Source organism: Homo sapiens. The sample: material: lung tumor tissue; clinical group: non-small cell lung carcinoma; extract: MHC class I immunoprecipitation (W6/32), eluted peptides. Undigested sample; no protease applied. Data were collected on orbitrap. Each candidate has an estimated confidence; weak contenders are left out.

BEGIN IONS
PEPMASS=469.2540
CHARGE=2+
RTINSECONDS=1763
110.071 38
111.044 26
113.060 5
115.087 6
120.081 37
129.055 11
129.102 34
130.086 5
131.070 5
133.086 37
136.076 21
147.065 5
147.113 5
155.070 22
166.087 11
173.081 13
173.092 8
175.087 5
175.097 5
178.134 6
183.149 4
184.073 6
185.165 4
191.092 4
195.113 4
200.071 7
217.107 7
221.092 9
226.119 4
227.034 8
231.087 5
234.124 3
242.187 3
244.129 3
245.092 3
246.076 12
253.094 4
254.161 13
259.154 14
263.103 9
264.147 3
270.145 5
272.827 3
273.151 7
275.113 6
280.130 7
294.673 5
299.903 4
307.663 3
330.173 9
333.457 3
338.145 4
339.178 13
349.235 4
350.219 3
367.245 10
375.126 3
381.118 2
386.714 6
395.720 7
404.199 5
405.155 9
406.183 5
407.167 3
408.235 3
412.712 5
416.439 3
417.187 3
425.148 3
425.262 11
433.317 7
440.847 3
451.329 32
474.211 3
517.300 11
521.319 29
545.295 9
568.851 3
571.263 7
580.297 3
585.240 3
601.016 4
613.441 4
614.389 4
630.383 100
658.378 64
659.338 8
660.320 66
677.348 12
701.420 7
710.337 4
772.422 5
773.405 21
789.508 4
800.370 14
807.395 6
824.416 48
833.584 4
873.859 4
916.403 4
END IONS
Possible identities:
#1 LPRPGHNF: 0.99
Calculated monoisotopic mass: 936.4930 Da
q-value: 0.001
From protein: Protein YIPF2 (YIPF2, Q9BWQ6)
Observed mass: 936.493 Da
Ions assigned: a(6) at 630.383, b(6) at 658.378, y(7) at 824.416, imm(H) at 110.071, imm(F) at 120.081, b(5) at 521.319, y(1) at 166.087, b(3) at 367.245, y(2)-NH3 at 263.103, internal-PRPGH at 545.295, internal-PRPGHN at 659.338, y(5) at 571.263, y(2) at 280.130, y(7)-NH3 at 807.395, b(7) 2+ at 386.714, y(7)-NH3 2+ at 404.199, y(7) 2+ at 412.712, b(7) at 772.422, internal-PGHN at 406.183, a(2) at 183.149, b(3)-H2O at 349.235, y(6)-NH3 at 710.337, b(3)-NH3 at 350.219, y(3) at 417.187, y(4) at 474.211, internal-PRPG at 408.235